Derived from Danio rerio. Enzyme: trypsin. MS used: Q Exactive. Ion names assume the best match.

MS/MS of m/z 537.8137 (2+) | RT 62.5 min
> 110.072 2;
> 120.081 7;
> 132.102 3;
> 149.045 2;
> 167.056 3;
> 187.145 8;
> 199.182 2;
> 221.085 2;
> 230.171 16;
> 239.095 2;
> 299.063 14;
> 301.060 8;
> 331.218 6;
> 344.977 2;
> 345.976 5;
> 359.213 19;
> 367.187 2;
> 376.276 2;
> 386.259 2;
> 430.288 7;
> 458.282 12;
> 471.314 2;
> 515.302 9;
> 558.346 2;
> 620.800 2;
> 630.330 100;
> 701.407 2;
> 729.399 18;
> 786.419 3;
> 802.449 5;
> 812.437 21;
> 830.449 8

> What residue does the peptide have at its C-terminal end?
Leucine or isoleucine (L/I).

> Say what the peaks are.
| m/z | ion |
|---|---|
| 132.102 | y1+ +L |
| 359.213 | b1+ +[TMT6plex]-E |
| 458.282 | b2+ +V |
| 515.302 | b3+ +G |
| 630.330 | b4+ +D |
| 729.399 | b5+ +V |
| 830.449 | b6+ +T |
| 812.437 | b6-H2O+ |
| 331.218 | a1+ |
| 430.288 | a2+ |
| 701.407 | a5+ |
| 802.449 | a6+ |
| 230.171 | intact tag |

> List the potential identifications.
- [TMT6plex]-EVGDVTIL, confident, 99%

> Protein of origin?
Epidermal retinol dehydrogenase 2 (sdr16c5b, Q7SZ49), residues 111 to 118.

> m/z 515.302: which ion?
For m/z 515.302, the assignment is b3+: the first 3 residues (EVG), charge 1+.

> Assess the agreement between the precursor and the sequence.
Calculated m/z: 537.8158; error: -4.0 ppm.

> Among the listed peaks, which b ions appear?
b1, b2, b3, b4, b5 and b6.